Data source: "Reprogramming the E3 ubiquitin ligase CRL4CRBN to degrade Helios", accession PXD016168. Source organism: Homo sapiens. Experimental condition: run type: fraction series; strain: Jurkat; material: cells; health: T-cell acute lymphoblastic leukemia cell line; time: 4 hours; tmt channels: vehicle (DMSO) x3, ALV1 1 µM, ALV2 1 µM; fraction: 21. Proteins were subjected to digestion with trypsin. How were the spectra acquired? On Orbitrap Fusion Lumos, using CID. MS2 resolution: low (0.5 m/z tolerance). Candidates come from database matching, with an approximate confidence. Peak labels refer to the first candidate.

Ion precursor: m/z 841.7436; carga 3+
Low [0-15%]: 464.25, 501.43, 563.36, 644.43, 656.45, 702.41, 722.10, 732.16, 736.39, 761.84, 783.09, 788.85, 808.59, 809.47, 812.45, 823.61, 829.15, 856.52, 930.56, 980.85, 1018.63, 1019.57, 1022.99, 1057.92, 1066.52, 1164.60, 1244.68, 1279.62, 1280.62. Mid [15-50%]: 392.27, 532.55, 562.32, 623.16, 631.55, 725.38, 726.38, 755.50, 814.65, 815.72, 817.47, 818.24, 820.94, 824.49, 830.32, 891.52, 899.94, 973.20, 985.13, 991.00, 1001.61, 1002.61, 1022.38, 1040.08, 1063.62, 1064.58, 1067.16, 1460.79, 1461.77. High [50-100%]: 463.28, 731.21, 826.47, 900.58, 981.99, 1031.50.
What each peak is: 392.27 y3 +C[+57.0215]GR, 463.28 y4 +A, 562.32 y5 +V, 725.38 y6 +Y, 1063.62 y9 +PQL, 532.55 y9++, 1164.60 y10 +T, 1279.62 y11 +D, 761.84 y13++ +NE, 702.41 b4, 817.47 b5 +D, 930.56 b6 +L, 1001.61 b7 +A, 1244.68 b9 +NE, 1460.79 b11 +DT, 731.21 b11++, 899.94 b14++ +PQL, 1031.50 b16++ +YV, 1066.52 b17++ +A, 722.10 b11-H2O++, 631.55 b3 or y11-H2O++, 464.25 y4 13C, 563.36 y5 13C, 726.38 y6 13C, 1002.61 b7 13C
Putative IDs:
1. [+229.1629]-C[+57.0215]QIADLANEDTPQLYVAC[+57.0215]GR - secure
Modifications: a TMT 6/10/11-plex tag on the N-terminus, carbamidomethylation on C1 and carbamidomethylation on C18
Theoretical neutral mass: 2522.2096 Da
Share of listed intensity explained: 45%
Source protein: Splicing factor 3B subunit 3 (SF3B3, Q15393)
Protein's organism: Homo sapiens